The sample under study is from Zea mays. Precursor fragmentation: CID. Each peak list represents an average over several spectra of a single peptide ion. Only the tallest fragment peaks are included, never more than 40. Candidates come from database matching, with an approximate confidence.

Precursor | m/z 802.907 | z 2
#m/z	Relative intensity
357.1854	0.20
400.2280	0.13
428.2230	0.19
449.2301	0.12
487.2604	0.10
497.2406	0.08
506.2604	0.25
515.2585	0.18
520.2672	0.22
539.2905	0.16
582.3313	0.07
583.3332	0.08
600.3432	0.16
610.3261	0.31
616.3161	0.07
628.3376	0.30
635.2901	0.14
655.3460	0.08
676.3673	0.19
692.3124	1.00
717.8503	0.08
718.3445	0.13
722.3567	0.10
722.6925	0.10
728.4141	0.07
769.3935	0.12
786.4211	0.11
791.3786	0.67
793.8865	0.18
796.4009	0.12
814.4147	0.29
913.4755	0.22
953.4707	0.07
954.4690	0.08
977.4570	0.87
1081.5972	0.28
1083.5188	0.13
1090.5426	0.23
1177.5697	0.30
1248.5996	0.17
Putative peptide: LGWASLWVGDAGGSTK
Confidence: 99%
Formula: C73H109N19O22
Calculated monoisotopic mass: 1603.7995 Da
Cleavages seen: 10 of 15
Order not fixed by the main ion series: L1-G2, G12-K16
Ion assignments: 449.2301: y(5)+, 520.2672: y(6)+, 635.2901: y(7)+, 692.3124: y(8)+, 791.3786: y(9)+, 977.4570: y(10)+, 1090.5426: y(11)+, 1177.5697: y(12)+, 1248.5996: y(13)+, 717.8503: y(14)++, 357.1854: b(3)+, 428.2230: b(4)+, 515.2585: b(5)+, 628.3376: b(6)+, 814.4147: b(7)+, 913.4755: b(8)+, 497.2406: b(5)-H2O+, 610.3261: b(6)-H2O+, 796.4009: b(7)-H2O+, 400.2280: a(4)+, 487.2604: a(5)+, 600.3432: a(6)+, 786.4211: a(7)+, 793.8865: parent-H2O++, 718.3445: y(14)++ iso1